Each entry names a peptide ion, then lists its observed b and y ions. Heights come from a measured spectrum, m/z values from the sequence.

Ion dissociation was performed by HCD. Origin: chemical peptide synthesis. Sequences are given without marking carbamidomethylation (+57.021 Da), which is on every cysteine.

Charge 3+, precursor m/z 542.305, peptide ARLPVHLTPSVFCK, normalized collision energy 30
(147.11, 140) "y1+"
(307.14, 190) "y2+"
(337.71, 1000) "b6++"
(341.23, 20) "b3+"
(369.19, 150) "y6++"
(394.25, 400) "b7++"
(419.71, 10) "y7++"
(444.77, 430) "b8++"
(454.21, 170) "y3+"
(536.82, 70) "b10++"
(537.35, 620) "b5+"
(544.78, 50) "y9++"
(553.28, 50) "y4+"
(586.35, 70) "b11++"
(640.31, 130) "y5+"
(659.89, 60) "b12++"
(674.41, 280) "b6+"
(699.38, 20) "y12++"
(737.37, 770) "y6+"
(787.49, 20) "b7+"
(838.41, 330) "y7+"
(888.54, 80) "b8+"
(951.50, 150) "y8+"

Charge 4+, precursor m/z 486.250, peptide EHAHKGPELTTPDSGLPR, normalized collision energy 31
(136.59, 40) "y2++"
(159.07, 60) "b4+++"
(175.12, 280) "y1+"
(193.13, 40) "y3++"
(265.16, 70) "y5++"
(267.11, 280) "b2+"
(272.17, 940) "y2+"
(330.66, 30) "b6++"
(338.15, 120) "b3+"
(371.20, 440) "y7++"
(385.26, 200) "y3+"
(442.28, 590) "y4+"
(443.71, 60) "b8++"
(472.25, 40) "y9++"
(475.20, 30) "b4+"
(500.25, 100) "b9++"
(529.31, 1000) "y5+"
(550.78, 130) "b10++"
(593.31, 130) "y11++"
(601.30, 380) "b11++"
(603.30, 40) "b5+"
(641.84, 40) "y12++"
(644.34, 540) "y6+"
(660.32, 50) "b6+"
(670.35, 30) "y13++"
(707.34, 90) "b13++"
(741.39, 170) "y7+"
(779.37, 50) "b15++"
(999.50, 30) "b9+"

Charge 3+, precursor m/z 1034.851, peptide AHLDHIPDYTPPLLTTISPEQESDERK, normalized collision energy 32
(147.11, 20) "y1+"
(209.10, 160) "b2+"
(303.21, 100) "y2+"
(322.19, 100) "b3+"
(432.26, 300) "y3+"
(437.21, 120) "b4+"
(446.21, 20) "y7++"
(450.22, 40) "b8++"
(531.75, 30) "b9++"
(547.28, 40) "y4+"
(559.26, 250) "y9++"
(574.27, 400) "b5+"
(582.28, 90) "b10++"
(602.78, 200) "y10++"
(630.80, 220) "b11++"
(634.32, 100) "y5+"
(679.33, 200) "b12++"
(687.36, 1000) "b6+"
(709.84, 30) "y12++"
(735.87, 250) "b13++"
(760.37, 40) "y13++"
(763.36, 70) "y6+"
(784.41, 60) "b7+"
(792.41, 200) "b14++"
(842.94, 50) "b15++"
(891.42, 140) "y7+"
(893.46, 20) "b16++"
(899.44, 90) "b8+"
(921.98, 30) "y16++"
(970.50, 700) "y17++"
(1020.46, 60) "y8+"
(1021.03, 20) "y18++"
(1062.50, 110) "b9+"
(1102.56, 20) "y19++"
(1117.51, 720) "y9+"
(1163.55, 490) "b10+"
(1204.54, 800) "y10+"
(1208.60, 140) "y21++"
(1260.60, 20) "b11+"
(1265.14, 20) "y22++"
(1317.63, 250) "y11+"
(1333.67, 20) "y23++"
(1391.18, 20) "y24++"
(1400.67, 10) "b25++"
(1418.68, 210) "y12+"
(1470.74, 60) "b13+"
(1519.72, 290) "y13+"
(1583.82, 50) "b14+"
(1632.81, 90) "y14+"
(1745.89, 20) "y15+"
(1842.94, 60) "y16+"
(1940.00, 60) "y17+"

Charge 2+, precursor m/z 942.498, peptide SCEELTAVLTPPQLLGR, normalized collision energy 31
(175.12, 20) "y1+"
(232.14, 70) "y2+"
(248.07, 90) "b2+"
(345.22, 10) "y3+"
(377.11, 90) "b3+"
(458.31, 20) "y4+"
(506.16, 150) "b4+"
(619.24, 60) "b5+"
(683.42, 40) "y6+"
(720.29, 40) "b6+"
(780.47, 1000) "y7+"
(791.32, 70) "b7+"
(881.52, 530) "y8+"
(890.39, 70) "b8+"
(994.60, 630) "y9+"
(1003.48, 20) "b9+"
(1093.67, 380) "y10+"
(1164.71, 300) "y11+"
(1265.76, 370) "y12+"
(1378.84, 70) "y13+"
(1507.88, 20) "y14+"

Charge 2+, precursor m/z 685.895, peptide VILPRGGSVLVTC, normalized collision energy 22
(179.05, 320) "y1+"
(213.16, 130) "b2+"
(280.10, 1000) "y2+"
(326.24, 70) "b3+"
(379.16, 150) "y3+"
(440.27, 20) "b9++"
(492.25, 60) "y4+"
(496.82, 110) "b10++"
(523.28, 80) "y10++"
(546.35, 150) "b11++"
(579.82, 110) "y11++"
(596.87, 190) "b12++"
(780.47, 10) "b8+"
(879.54, 90) "b9+"
(992.63, 190) "b10+"
(1045.55, 130) "y10+"
(1091.69, 640) "b11+"
(1158.63, 50) "y11+"
(1192.74, 160) "b12+"

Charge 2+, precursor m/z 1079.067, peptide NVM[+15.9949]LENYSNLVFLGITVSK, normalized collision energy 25
(147.11, 43) "y1+"
(214.12, 43) "b2+"
(234.14, 283) "y2+"
(333.21, 109) "y3+"
(361.15, 630) "b3+"
(434.26, 696) "y4+"
(474.24, 261) "b4+"
(547.34, 109) "y5+"
(603.28, 326) "b5+"
(604.37, 761) "y6+"
(717.32, 109) "b6+"
(717.45, 413) "y7+"
(864.52, 1000) "y8+"
(880.39, 326) "b7+"
(963.59, 457) "y9+"
(967.42, 109) "b8+"
(972.51, 348) "y17++"
(1022.05, 87) "y18++"
(1076.67, 174) "y10+"
(1081.46, 43) "b9+"
(1190.71, 261) "y11+"
(1194.55, 261) "b10+"
(1277.75, 804) "y12+"
(1293.61, 217) "b11+"
(1440.81, 435) "y13+"
(1553.77, 87) "b13+"
(1554.85, 652) "y14+"
(1610.79, 43) "b14+"
(1683.90, 413) "y15+"
(1723.87, 43) "b15+"
(1796.98, 326) "y16+"

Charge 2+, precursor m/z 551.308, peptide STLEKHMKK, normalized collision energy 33
(147.11, 1000) "y1+"
(189.09, 560) "b2+"
(275.21, 230) "y2+"
(406.25, 210) "y3+"
(431.21, 120) "b4+"
(457.27, 480) "y7++"
(478.26, 260) "b8++"
(507.79, 260) "y8++"
(543.31, 520) "y4+"
(671.40, 440) "y5+"
(800.44, 810) "y6+"
(827.41, 470) "b7+"
(913.53, 630) "y7+"
(955.50, 230) "b8+"

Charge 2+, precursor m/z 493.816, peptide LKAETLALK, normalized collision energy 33
(147.11, 190) "y1+"
(242.19, 130) "b2+"
(260.20, 140) "y2+"
(313.22, 50) "b3+"
(331.23, 140) "y3+"
(437.27, 360) "y8++"
(442.27, 10) "b4+"
(444.32, 50) "y4+"
(543.31, 30) "b5+"
(545.37, 110) "y5+"
(656.40, 30) "b6+"
(674.41, 160) "y6+"
(727.43, 100) "b7+"
(745.45, 1000) "y7+"
(840.52, 10) "b8+"
(873.54, 100) "y8+"